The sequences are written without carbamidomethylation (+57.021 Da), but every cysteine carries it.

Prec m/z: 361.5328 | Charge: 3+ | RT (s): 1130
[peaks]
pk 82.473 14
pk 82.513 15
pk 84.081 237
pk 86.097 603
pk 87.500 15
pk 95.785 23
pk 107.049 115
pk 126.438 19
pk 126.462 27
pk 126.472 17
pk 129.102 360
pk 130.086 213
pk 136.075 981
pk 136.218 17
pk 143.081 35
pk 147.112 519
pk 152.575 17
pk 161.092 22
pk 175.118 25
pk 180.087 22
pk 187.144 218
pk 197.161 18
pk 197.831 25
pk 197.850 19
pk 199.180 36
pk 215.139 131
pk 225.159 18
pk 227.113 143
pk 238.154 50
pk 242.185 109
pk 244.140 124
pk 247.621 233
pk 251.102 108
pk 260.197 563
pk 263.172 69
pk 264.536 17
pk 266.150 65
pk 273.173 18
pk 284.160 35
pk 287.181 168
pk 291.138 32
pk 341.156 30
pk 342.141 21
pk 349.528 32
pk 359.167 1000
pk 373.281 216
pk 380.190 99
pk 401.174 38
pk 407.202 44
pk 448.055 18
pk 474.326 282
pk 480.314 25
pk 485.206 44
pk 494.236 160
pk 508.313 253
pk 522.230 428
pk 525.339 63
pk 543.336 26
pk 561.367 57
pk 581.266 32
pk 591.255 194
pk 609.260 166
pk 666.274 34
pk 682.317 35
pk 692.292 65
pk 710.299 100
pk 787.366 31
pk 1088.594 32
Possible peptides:
- SRDYSTILK (confidence 99%)
Mods: none
Elemental formula: C47H79N13O16
Precursor mass error: -0.2 ppm
Share of listed intensity explained: 77%
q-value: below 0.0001
Source protein: RSC complex subunit Rsc7 (SMACR_02795, A0A8S9A1W3)
Residues: 370-378
Peaks accounted for: {"84.081": "imm. K-NH3", "86.097": "imm. L/I", "129.102": "y1-H2O", "130.086": "y1-NH3", "136.075": "imm. Y", "147.112": "y1", "180.087": "b3^2", "187.144": "y3^2", "215.139": "int. TI", "227.113": "b2-NH3", "242.185": "y2-H2O", "244.140": "b2", "251.102": "int. YS", "260.197": "y2", "341.156": "b3-H2O", "342.141": "b3-NH3", "359.167": "b3", "373.281": "y3", "474.326": "y4", "494.236": "a4", "522.230": "b4", "581.266": "a5", "591.255": "b5-H2O", "609.260": "b5", "692.292": "b6-H2O"}

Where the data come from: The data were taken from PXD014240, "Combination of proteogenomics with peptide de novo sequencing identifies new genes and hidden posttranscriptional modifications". The sample under study is from Sordaria macrospora. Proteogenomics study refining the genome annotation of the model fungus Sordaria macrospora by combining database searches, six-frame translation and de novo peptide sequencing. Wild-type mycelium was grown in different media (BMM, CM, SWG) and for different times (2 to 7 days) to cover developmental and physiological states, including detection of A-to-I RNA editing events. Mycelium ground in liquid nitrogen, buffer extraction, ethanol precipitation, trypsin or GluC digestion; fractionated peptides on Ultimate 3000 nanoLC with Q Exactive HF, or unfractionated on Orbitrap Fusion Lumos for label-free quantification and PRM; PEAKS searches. Recorded for this sample: strain: R19027 (wild type); genotype: wild type; genome: PRJNA391581; material: mycelium; time: 7 days; medium: BMM liquid medium; method: trypsin digestion, pH 8. The protease used was trypsin.